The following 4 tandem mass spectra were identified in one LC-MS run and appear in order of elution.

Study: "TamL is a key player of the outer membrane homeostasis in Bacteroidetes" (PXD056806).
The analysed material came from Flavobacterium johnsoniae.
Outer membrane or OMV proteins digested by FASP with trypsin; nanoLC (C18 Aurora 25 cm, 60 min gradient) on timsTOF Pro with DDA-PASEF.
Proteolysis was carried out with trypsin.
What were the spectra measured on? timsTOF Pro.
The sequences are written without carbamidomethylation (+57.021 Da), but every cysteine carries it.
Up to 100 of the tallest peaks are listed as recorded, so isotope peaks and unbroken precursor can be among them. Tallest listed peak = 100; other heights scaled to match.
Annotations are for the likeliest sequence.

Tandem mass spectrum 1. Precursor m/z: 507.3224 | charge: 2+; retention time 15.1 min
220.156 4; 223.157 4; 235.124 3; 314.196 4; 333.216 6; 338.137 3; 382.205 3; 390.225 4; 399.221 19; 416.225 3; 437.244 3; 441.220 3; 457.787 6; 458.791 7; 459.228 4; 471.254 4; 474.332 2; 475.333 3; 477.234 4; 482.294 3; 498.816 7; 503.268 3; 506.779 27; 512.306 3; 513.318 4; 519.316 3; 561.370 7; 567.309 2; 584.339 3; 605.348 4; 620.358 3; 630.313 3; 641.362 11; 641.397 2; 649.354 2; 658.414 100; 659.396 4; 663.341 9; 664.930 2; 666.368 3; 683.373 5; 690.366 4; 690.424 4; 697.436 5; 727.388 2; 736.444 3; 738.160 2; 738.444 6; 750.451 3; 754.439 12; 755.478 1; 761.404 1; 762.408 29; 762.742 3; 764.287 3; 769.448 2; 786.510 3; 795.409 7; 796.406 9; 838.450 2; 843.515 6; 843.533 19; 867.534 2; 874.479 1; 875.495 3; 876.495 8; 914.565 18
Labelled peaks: 474.332 (y4+), 561.370 (y5+), 658.414 (y6+), 786.510 (y7+), 843.533 (y8+), 914.565 (y9+), 457.787 (y9++), 641.362 (b7+), 754.439 (b8+), 867.534 (b9+), 641.397 (y6-NH3+), 736.444 (b8-H2O+), 498.816 (parent-NH3++), 399.221 (internal-PSTI), 512.306 (internal-PSTII)
Call: VAGKPSTIIK (0.99)
Explained intensity: 47%; Bond coverage: 9 of 9; Protein's organism: Flavobacterium johnsoniae; Measured neutral mass: 1012.630 Da

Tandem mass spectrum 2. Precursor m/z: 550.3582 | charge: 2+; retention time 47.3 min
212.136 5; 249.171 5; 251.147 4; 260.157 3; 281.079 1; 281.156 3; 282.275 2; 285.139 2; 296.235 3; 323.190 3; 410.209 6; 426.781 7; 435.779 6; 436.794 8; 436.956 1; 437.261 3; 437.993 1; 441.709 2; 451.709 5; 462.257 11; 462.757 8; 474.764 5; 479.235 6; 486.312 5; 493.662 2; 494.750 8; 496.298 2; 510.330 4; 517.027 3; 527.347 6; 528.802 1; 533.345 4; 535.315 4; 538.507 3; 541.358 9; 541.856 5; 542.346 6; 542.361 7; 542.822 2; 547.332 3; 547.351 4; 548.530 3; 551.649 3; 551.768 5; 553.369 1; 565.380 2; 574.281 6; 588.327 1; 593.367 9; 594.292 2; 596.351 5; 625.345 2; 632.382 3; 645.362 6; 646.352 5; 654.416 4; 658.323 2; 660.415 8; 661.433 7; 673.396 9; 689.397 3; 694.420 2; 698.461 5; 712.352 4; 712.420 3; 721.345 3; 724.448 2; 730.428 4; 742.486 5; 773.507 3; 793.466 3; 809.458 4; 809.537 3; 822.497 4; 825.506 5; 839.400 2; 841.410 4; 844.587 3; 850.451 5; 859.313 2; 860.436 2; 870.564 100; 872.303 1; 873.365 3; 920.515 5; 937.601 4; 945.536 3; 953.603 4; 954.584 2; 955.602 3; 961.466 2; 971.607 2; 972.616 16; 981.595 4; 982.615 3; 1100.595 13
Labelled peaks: 547.351 (y5+), 660.415 (y6+), 773.507 (y7+), 870.564 (y8+), 435.779 (y8++), 971.607 (y9+), 486.312 (y9++), 553.369 (b5+), 654.416 (b6+), 953.603 (b9+), 426.781 (y8-H2O++), 954.584 (y9-NH3+), 212.136 (b2-H2O+), 822.497 (b8-H2O+), 541.358 (parent-H2O++), 541.856 (parent-H2O++ isotope)
Call: KTPIITSVLK (0.99)
Explained intensity: 34%; Bond coverage: 7 of 9; Protein's organism: Flavobacterium johnsoniae; Measured neutral mass: 1098.702 Da

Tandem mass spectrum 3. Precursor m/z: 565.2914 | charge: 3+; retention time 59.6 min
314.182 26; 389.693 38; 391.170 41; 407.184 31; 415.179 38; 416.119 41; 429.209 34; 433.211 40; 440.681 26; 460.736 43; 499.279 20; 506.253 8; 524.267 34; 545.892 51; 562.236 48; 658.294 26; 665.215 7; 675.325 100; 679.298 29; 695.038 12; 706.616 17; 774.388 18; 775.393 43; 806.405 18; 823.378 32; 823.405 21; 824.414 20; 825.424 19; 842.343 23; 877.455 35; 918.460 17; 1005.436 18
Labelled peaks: 562.236 (y5+), 675.325 (y6+), 774.388 (y7+), 524.267 (b4+), 823.405 (b7+), 460.736 (b8++), 429.209 (y4-H2O+), 658.294 (y6-NH3+), 407.184 (b3-H2O+), 506.253 (b4-H2O+), 415.179 (internal-LDAD), 824.414 (b7+ isotope), 825.424 (b7+ 2nd isotope)
Call: WHTVLGEPVLDADNK (0.90)
Explained intensity: 45%; Bond coverage: 5 of 14; Protein's organism: Flavobacterium johnsoniae; Measured neutral mass: 1692.852 Da

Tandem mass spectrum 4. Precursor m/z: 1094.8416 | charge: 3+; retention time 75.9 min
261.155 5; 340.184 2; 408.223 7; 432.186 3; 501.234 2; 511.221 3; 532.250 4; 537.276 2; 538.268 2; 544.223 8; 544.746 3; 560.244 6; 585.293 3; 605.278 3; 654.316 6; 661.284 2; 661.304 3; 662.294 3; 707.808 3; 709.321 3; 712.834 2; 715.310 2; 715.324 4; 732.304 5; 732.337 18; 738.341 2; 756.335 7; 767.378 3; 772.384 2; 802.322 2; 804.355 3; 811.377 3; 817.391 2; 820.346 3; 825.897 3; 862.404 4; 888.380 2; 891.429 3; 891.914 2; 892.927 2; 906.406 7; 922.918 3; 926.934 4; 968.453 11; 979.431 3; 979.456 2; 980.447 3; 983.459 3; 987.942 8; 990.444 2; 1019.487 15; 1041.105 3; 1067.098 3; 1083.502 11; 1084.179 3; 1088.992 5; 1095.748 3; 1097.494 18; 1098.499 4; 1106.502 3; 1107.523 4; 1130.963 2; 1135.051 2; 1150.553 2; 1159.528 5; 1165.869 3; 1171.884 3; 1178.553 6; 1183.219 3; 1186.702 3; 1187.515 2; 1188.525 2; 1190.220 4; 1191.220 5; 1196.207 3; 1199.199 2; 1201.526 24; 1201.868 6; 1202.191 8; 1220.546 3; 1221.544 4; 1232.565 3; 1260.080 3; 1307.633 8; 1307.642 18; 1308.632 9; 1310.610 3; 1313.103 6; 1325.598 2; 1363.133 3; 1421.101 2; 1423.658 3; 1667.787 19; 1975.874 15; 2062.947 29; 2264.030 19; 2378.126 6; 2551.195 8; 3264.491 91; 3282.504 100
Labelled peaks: 261.155 (y3+), 408.223 (y4+), 537.276 (y5+), 767.378 (y7+), 968.453 (y9+), 1097.494 (y10+), 1307.633 (y12+), 654.316 (y12++), 862.404 (y16++), 983.459 (y19++), 2062.947 (y20+), 1088.992 (y21++), 2264.030 (y22+), 1232.565 (y24++), 2551.195 (y25+), 432.186 (b4+), 560.244 (b5+), 661.284 (b6+), 732.337 (b7+), 906.406 (b9+), 1019.487 (b10+), 1106.502 (b11+), 1220.546 (b12+), 1975.874 (b20+), 715.310 (b7-NH3+), 802.322 (b8-NH3+), 888.380 (b9-H2O+), 532.250 (a5+), 3282.504 (parent+), 340.184 (internal-PLE), 1098.499 (y10+ isotope), 1221.544 (b12+ isotope), 1308.632 (y12+ isotope)
Call: GYNPQTASSLSNPNAGGPFDPLESNMVEFGGK (0.99)
Explained intensity: 47%; Bond coverage: 18 of 31; Protein's organism: Flavobacterium johnsoniae; Measured neutral mass: 3281.503 Da